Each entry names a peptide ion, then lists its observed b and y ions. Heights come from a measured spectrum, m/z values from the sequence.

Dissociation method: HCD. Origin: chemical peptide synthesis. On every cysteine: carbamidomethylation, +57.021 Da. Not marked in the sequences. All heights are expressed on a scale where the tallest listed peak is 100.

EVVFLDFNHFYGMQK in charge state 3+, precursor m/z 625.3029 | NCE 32
136.075 5 imm Y
138.089 4 y2^2
147.113 36 y1
229.118 81 b2
275.171 21 y2
328.187 9 b3
406.212 8 y3
455.716 12 y7^2
463.233 35 y4
475.255 9 b4
512.737 13 y8^2
586.271 34 y9^2
626.297 46 y5
643.785 82 y10^2
700.327 100 y11^2
773.365 40 y6
773.861 86 y12^2
823.395 26 y13^2
910.424 29 y7
1024.467 18 y8
1171.535 12 y9
1286.562 23 y10
1399.646 7 y11

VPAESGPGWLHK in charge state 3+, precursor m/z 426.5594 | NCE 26
147.113 17 y1
197.128 9 b2
284.172 23 y2
292.171 4 y4^2
369.208 31 y6^2
397.256 20 y3
397.719 4 y7^2
441.235 21 y8^2
505.756 14 y9^2
541.275 50 y10^2
583.335 14 y4
589.801 100 y11^2
640.357 30 y5
695.336 4 b8
737.409 18 y6
794.431 13 y7
881.463 30 y8
1010.505 13 y9
1081.542 8 y10

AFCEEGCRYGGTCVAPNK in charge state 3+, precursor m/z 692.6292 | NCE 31
147.113 21 y1
219.113 22 b2
261.156 15 y2
358.208 100 y3
379.143 11 b3
395.200 2 y7^2
429.246 30 y4
528.314 5 y5
611.803 2 y11^2
688.345 6 y6
691.819 4 y12^2
720.330 31 y13^2
784.851 34 y14^2
846.414 3 y8
849.372 42 y15^2
903.435 6 y9
929.387 56 y16^2
1002.922 2 y17^2

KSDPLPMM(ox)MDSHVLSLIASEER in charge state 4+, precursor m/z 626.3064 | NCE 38
175.119 30 y1
216.134 5 b2
304.162 27 y2
319.679 6 b6^2
331.161 25 b3
428.214 7 b4
433.204 12 y3
520.236 49 y4
541.298 38 b5
591.273 100 y5
693.796 20 b12^2
704.357 26 y6
743.330 13 b13^2
799.872 10 b14^2
817.441 5 y7
843.388 8 b15^2
904.473 17 y8
1017.557 13 y9
1116.626 7 y10

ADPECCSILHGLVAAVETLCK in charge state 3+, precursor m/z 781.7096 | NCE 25
147.113 3 y1
187.071 27 b2
521.275 5 y4
649.350 4 y12^2
650.318 4 y5
677.300 19 b12^2
726.834 17 b13^2
749.386 24 y6
762.353 15 b14^2
797.871 7 b15^2
805.950 6 y15^2
820.423 22 y7
885.966 21 y16^2
891.460 43 y8
965.981 50 y17^2
990.529 26 y9
1030.502 21 y18^2
1079.029 100 y19^2
1160.634 10 y11

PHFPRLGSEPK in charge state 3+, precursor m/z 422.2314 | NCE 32
147.113 42 y1
235.119 69 b2
244.166 100 y2
382.187 6 b3
442.253 17 y8^2
446.743 7 b8^2
511.264 33 b9^2
515.788 54 y9^2
584.317 42 y10^2
883.500 22 y8

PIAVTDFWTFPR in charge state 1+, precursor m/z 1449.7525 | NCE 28
272.172 6 y2
381.250 4 b4
419.240 7 y3
520.288 4 y4
597.324 5 b6
706.367 4 y5
744.393 3 b7
853.436 100 y6
930.472 5 b8
968.462 5 y7
1031.520 6 b9
1178.588 8 b10

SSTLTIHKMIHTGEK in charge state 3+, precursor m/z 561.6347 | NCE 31
147.113 42 y1
175.071 30 b2
276.119 5 b3
333.177 7 y3
434.225 18 y4
472.255 10 y8^2
540.785 48 y9^2
571.283 17 y5
597.327 23 y10^2
647.850 72 y11^2
684.367 16 y6
704.392 62 y12^2
754.916 100 y13^2
798.432 28 y14^2
815.408 24 y7
943.503 26 y8
1080.562 16 y9